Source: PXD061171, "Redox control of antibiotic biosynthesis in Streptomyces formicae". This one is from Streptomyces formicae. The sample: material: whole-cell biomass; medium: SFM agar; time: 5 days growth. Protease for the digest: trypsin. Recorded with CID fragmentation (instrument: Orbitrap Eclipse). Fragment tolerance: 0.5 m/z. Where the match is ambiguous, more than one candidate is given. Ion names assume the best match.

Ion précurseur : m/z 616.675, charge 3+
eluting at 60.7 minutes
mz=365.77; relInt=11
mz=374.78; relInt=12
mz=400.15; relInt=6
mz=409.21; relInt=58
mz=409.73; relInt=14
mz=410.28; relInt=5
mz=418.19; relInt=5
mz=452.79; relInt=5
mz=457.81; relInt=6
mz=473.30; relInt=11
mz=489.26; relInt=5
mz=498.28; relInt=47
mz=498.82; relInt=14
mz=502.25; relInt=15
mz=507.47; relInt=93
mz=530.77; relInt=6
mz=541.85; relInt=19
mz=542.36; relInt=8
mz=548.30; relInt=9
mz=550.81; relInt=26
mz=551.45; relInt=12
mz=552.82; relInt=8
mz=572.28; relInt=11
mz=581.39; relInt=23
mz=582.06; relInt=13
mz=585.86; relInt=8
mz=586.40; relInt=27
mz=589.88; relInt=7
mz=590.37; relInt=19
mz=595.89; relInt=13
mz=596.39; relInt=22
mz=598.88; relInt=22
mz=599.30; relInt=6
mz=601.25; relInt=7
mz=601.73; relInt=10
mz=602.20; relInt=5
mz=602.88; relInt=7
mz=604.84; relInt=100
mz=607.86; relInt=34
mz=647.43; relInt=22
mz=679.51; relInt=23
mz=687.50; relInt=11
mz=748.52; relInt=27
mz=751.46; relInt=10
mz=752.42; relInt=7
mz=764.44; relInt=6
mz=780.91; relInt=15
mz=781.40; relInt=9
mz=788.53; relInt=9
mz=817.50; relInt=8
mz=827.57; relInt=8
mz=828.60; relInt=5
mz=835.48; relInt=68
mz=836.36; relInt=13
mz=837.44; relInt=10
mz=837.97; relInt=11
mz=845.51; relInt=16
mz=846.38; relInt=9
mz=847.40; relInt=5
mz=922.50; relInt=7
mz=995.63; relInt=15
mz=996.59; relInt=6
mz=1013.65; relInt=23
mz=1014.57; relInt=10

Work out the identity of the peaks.
507.47: y10++; 835.48: b5; 498.28: y10-H2O++; 748.52: b4; 586.40: y5; 550.81: y11++; 1013.65: y10; 679.51: b11-H2O++; 581.39: b9++; 647.43: b3; 845.51: y8; 502.25: b7++; 780.91: b13++; 836.36: b5 M+1; 473.30: y4; 687.50: y6; 1014.57: y10 M+1; 846.38: y8 M+1; 788.53: y7; 548.30: b2; 817.50: b5-H2O; 530.77: b8++

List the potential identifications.
[TMTpro]-ENVTSPAGTTINAIR
ID confidence: 0.99
Could also be: none

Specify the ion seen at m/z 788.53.
The annotation at m/z 788.53 is y7, which stands for the last 7 residues (TTINAIR), charge 1+.

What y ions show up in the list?
y4, y5, y6, y7, y8, y10 and y11.

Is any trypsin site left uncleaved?
None present.